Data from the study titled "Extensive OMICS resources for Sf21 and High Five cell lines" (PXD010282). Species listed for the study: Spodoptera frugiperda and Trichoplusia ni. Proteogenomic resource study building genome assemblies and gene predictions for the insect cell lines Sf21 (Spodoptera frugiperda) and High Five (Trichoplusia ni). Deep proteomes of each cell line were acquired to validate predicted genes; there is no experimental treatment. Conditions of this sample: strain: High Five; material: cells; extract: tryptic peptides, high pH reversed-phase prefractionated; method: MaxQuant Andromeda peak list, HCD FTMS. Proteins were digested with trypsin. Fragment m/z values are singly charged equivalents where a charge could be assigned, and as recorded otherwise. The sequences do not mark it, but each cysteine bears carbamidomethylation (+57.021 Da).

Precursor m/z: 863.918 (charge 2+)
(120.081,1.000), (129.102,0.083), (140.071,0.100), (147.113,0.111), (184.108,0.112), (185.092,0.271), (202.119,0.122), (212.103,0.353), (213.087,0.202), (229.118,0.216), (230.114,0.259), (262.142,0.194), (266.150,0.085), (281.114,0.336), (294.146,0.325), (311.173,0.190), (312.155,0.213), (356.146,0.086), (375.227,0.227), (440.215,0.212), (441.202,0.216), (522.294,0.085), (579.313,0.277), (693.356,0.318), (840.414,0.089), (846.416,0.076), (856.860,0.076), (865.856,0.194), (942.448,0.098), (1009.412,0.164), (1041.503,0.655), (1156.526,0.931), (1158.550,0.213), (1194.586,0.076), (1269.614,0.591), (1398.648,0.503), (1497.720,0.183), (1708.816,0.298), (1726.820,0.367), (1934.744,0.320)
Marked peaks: y1+ +K at 147.113, y2+ +D at 262.142, y3+ +L at 375.227, y4+ +F at 522.294, y5+ +G at 579.313, y6+ +N at 693.356, y9+ +SNF at 1041.503, y10+ +D at 1156.526, y11+ +L at 1269.614, y12+ +E at 1398.648, y13+ +V at 1497.720, b2+ +QT at 230.114, y1-H2O+ at 129.102, b2-H2O+ at 212.103, b2-NH3+ at 213.087, b3-H2O+ at 311.173, b3-NH3+ at 312.155, b4-H2O+ at 440.215, b4-NH3+ at 441.202, a2+ at 202.119, precursor+ at 1726.820, internal VE at 229.118, imm. F at 120.081
Proposed peptide: QTVELDSNFNGFLDK
Confidence: secure, 99%
Calculated monoisotopic mass: 1725.8210 Da
Explained intensity: 72%
Bond coverage: 11 of 14
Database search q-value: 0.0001
From protein: PTB domain-containing adapter protein ced-6 isoform X1 (LOC113504275, A0A7E5WNI0)
Precursor neutral mass: 1725.821 Da